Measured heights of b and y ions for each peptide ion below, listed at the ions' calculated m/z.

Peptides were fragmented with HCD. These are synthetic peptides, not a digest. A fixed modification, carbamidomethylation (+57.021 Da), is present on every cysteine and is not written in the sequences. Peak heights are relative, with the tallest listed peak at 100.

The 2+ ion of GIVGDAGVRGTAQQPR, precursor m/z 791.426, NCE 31
```
171.113;2 (b2)
175.119;2 (y1)
272.172;7 (y2)
400.230;2 (y3)
442.230;2 (b5)
528.289;1 (y4)
535.297;2 (y10++)
570.815;100 (y11++)
599.326;2 (y5)
628.329;2 (y12++)
655.844;2 (b14++)
656.839;1 (y13++)
700.374;1 (y6)
706.374;2 (y14++)
757.395;9 (y7)
825.458;3 (b9)
1182.623;3 (b13)
1310.681;7 (b14)
```

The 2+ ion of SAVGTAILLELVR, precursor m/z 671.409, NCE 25
```
159.076;33 (b2)
175.119;14 (y1)
258.145;36 (b3)
274.187;16 (y2)
315.166;14 (b4)
387.271;17 (y3)
416.214;13 (b5)
428.287;2 (y7++)
487.251;23 (b6)
514.329;2 (y9++)
516.314;44 (y4)
542.840;1 (y10++)
592.374;24 (y11++)
600.335;21 (b7)
627.893;1 (y12++)
629.398;67 (y5)
713.419;12 (b8)
742.482;90 (y6)
826.503;5 (b9)
855.566;87 (y7)
926.603;63 (y8)
955.546;5 (b10)
1027.651;28 (y9)
1068.630;3 (b11)
1084.672;100 (y10)
1167.698;1 (b12)
1183.741;12 (y11)
```

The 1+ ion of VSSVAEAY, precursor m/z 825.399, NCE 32
```
182.081;76 (y1)
187.108;76 (b2)
253.118;97 (y2)
274.140;100 (b3)
373.208;21 (b4)
444.245;33 (b5)
573.288;24 (b6)
644.325;18 (b7)
```

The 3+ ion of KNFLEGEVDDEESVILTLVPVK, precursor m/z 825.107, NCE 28
```
147.113;13 (y1)
246.181;3 (y2)
343.234;100 (y3)
390.214;3 (b3)
441.805;2 (y8++)
442.302;43 (y4)
503.298;8 (b4)
555.386;17 (y5)
574.267;4 (b10++)
632.340;13 (b5)
638.788;6 (b11++)
656.434;54 (y6)
689.362;2 (b6)
703.310;7 (b12++)
746.826;15 (b13++)
769.518;57 (y7)
796.360;13 (b14++)
818.404;15 (b7)
852.902;10 (b15++)
882.602;55 (y8)
909.444;4 (b16++)
917.473;16 (b8)
959.968;5 (b17++)
981.671;10 (y9)
1032.500;16 (b9)
1068.703;18 (y10)
1116.088;2 (y20++)
1147.527;9 (b10)
1197.745;5 (y11)
1276.569;10 (b11)
1405.612;7 (b12)
1441.815;2 (y13)
1492.644;8 (b13)
1591.712;14 (b14)
1704.796;3 (b15)
```

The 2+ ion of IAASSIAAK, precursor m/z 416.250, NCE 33
```
147.113;25 (y1)
185.128;81 (b2)
218.150;38 (y2)
256.166;9 (b3)
289.187;72 (y3)
343.198;4 (b4)
402.271;10 (y4)
430.230;24 (b5)
489.303;21 (y5)
576.335;40 (y6)
647.372;100 (y7)
718.409;90 (y8)
```

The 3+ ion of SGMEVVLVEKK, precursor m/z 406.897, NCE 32
```
145.061;32 (b2)
147.113;67 (y1)
252.163;4 (y4++)
275.208;84 (y2)
276.101;25 (b3)
308.705;12 (y5++)
404.250;48 (y3)
405.144;45 (b4)
407.773;4 (y7++)
503.319;84 (y4)
504.212;31 (b5)
537.815;3 (y9++)
603.281;7 (b6)
616.403;100 (y5)
715.471;55 (y6)
814.540;25 (y7)
943.582;20 (y8)
```

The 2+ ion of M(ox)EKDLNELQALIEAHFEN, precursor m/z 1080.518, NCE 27
```
520.207;33 (b4)
546.231;100 (y4)
617.268;67 (y5)
633.291;33 (b5)
746.310;100 (y6)
747.334;67 (b6)
859.394;100 (y7)
876.435;67 (b15++)
949.969;67 (b16++)
972.479;67 (y8)
989.461;33 (b8)
1014.491;100 (b17++)
1043.516;67 (y9)
1171.574;67 (y10)
1414.725;33 (b12)
```

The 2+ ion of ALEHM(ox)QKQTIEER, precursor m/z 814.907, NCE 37
```
175.119;53 (y1)
185.128;29 (b2)
304.162;96 (y2)
433.204;29 (y3)
451.230;54 (b4)
546.288;16 (y4)
589.795;18 (y9++)
598.265;15 (b5)
647.336;41 (y5)
658.325;22 (y10++)
775.394;90 (y6)
903.489;94 (y7)
1031.548;100 (y8)
```

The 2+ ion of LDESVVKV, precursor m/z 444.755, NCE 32
```
118.086;26 (y1)
229.118;63 (b2)
246.181;100 (y2)
345.250;43 (y3)
358.161;7 (b3)
444.318;8 (y4)
445.193;4 (b4)
531.350;29 (y5)
544.261;3 (b5)
660.393;41 (y6)
775.420;78 (y7)
```